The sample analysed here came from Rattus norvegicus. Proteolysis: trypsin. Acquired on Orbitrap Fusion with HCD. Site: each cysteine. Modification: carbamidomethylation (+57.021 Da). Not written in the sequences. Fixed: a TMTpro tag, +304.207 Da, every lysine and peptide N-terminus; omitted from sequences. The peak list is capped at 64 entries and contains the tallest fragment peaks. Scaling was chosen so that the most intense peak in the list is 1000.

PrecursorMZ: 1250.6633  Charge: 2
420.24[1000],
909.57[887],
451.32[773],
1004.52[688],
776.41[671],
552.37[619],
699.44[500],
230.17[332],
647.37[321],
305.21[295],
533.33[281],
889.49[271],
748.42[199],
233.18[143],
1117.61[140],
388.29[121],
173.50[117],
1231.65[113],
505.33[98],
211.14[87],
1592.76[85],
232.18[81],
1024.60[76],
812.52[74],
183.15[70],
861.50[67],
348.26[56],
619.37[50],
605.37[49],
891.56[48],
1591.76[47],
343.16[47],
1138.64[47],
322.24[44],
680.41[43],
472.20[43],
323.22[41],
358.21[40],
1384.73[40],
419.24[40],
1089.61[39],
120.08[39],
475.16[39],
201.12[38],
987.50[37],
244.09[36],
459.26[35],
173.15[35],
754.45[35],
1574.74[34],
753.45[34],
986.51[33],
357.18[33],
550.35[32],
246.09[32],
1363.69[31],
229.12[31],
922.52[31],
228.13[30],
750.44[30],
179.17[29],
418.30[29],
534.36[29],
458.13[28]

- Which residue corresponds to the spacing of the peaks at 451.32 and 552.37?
  The gap equals 101.05 and corresponds to threonine (T), which has a residue mass of 101.05.

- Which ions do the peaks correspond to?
  451.32 (y1 +K), 552.37 (y2 +T), 699.44 (y3 +F), 812.52 (y4 +L), 909.57 (y5 +P), 1024.60 (y6 +D), 1138.64 (y7 +N), 420.24 (b1 +D), 533.33 (b2 +I), 647.37 (b3 +N), 776.41 (b4 +E), 889.49 (b5 +I), 1004.52 (b6 +D), 1117.61 (b7 +I), 1231.65 (b8 +N), 1591.76 (b11 +MND), 534.36 (y2-H2O), 891.56 (y5-H2O), 986.51 (b6-H2O), 987.50 (b6-NH3), 1574.74 (b11-NH3), 505.33 (a2), 619.37 (a3), 748.42 (a4), 861.50 (a5), 1089.61 (a7), 183.15 (int PL-CO), 201.12 (int ID-CO), 211.14 (int PL), 228.13 (int IN), 229.12 (int ID), 244.09 (int NE), 246.09 (int NM), 343.16 (int DIN), 357.18 (int INE), 358.21 (int PLF), 459.26 (int PLFT), 472.20 (int NEID), 475.16 (int NMND), 120.08 (immonium F), 305.21 (tag ion), 1592.76 (b11 M+1)

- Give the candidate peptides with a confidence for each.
  DINEIDINMNDPLFTK - almost certain

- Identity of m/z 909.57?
  m/z 909.57 is labelled y5, which refers to the last 5 residues (PLFTK), charge 1+.

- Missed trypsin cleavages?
  No missed cleavages.

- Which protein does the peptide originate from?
  Neuroendocrine convertase 2 (Pcsk2, P28841), residues 112 to 127.